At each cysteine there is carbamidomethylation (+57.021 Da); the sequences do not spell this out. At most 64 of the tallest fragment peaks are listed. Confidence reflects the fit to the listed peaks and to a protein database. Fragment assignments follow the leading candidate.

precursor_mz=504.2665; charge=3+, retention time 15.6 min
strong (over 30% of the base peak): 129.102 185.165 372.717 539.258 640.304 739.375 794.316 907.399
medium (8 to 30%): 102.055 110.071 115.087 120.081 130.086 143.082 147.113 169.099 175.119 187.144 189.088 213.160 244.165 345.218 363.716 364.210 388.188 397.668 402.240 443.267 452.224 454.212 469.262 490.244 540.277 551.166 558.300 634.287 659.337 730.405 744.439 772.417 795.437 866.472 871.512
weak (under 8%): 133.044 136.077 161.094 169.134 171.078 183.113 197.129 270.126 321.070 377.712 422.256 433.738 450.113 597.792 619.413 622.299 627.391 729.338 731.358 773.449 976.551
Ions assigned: 640.304 = y5, 739.375 = y6, 539.258 = y4, 772.417 = b7, 175.119 = y1, 659.337 = b6, 452.224 = y3, 169.099 = b2-NH3, 540.277 = b5-H2O, 102.055 = imm(E), 443.267 = b4, 377.712 = b7-H2O++, 136.077 = imm(Y), 622.299 = y5-H2O
Putative IDs:
1) KGEKN[+0.9840]TIVTSYNR [confident]
PTMs: deamidation on N5
Elemental formula: C64H107N19O23
Neutral mass: 1509.778 Da

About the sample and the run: The origin of the sample is Homo sapiens. The proteins underwent trypsin digestion. Ions fragmented via HCD.